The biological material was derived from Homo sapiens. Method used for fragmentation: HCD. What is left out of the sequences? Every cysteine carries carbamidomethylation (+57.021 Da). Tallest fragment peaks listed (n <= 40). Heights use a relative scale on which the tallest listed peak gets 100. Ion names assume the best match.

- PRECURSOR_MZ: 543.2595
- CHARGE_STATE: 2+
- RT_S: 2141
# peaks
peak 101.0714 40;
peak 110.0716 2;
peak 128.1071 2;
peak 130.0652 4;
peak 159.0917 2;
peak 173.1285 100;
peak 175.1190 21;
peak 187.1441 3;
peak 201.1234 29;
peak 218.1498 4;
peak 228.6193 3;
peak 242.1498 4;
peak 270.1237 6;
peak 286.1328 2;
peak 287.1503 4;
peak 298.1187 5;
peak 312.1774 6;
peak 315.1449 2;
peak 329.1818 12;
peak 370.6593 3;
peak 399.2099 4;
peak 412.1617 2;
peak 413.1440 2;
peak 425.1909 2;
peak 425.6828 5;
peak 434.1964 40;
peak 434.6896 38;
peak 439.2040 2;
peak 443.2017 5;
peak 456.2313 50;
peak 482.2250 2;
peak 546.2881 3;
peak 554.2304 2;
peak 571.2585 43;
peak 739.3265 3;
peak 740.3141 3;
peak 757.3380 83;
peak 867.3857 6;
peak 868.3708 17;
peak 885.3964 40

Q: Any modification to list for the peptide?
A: No, none.

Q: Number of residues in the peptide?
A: It contains 9 residues.

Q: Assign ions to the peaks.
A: Q immonium at 101.0714; H immonium at 110.0716; W immonium at 159.0917; a2 at 173.1285; y1 at 175.1190; b2 at 201.1234; y4++ at 228.6193; internal LQ at 242.1498; y5++ at 286.1328; internal QW-CO at 287.1503; y2 at 312.1774; internal QW at 315.1449; b3 at 329.1818; y6-NH3++ at 370.6593; y3 at 399.2099; y7-H2O++ at 434.1964; y7-NH3++ at 434.6896; y4-NH3 at 439.2040; y7++ at 443.2017; y4 at 456.2313; y5-NH3 at 554.2304; y5 at 571.2585; y6-H2O at 739.3265; y6-NH3 at 740.3141; y6 at 757.3380; y7-H2O at 867.3857; y7-NH3 at 868.3708; y7 at 885.3964

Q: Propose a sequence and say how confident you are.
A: SLQWDGSHR (0.99)

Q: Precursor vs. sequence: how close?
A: The computed m/z is 543.2598; the error is therefore -0.5 ppm.

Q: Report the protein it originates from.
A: Transmembrane protease serine 11E (TMPRSS11E, Q9UL52), residues 208 to 216.

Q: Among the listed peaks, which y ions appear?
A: y1, y2, y3, y4, y5, y6 and y7.

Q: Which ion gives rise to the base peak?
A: The peak at m/z 173.1285 is a2: the first 2 residues (SL), charge 1+, minus CO.